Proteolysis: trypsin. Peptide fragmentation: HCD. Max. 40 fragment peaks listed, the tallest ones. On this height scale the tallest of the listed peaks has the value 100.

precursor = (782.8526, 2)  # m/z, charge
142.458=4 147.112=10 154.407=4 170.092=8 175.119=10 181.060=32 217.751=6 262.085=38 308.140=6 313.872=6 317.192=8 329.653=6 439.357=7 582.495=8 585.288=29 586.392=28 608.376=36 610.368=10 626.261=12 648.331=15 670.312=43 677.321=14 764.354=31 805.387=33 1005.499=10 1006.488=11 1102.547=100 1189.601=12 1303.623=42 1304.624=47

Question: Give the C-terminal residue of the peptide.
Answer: Residue: arginine (R).

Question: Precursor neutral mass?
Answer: M = (m/z − 1.00728) × 2 = 1563.691 Da.

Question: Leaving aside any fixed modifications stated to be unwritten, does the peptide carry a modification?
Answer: Yes, this peptide carries oxidation on M2.

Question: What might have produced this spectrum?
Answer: NM[Oxidation]GGSPSIQSGTDAAR
P(correct): 0.99

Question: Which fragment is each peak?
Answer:
- 175.119: y1
- 262.085: b2
- 317.192: y3
- 677.321: y7
- 805.387: y8
- 1005.499: y10
- 1102.547: y11
- 1303.623: y14
- 1304.624: y14 13C

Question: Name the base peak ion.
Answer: Ion: y11. m/z: 1102.547. Corresponds to the last 11 residues (PSIQSGTDAAR), charge 1+.

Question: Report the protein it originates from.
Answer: Cell wall surface anchor family protein (Bd3182, Q6MIH5, Bdellovibrio bacteriovorus), residues 372 to 387.

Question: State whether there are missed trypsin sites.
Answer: None present.

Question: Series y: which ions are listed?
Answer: y1, y3, y7, y8, y10, y11 and y14.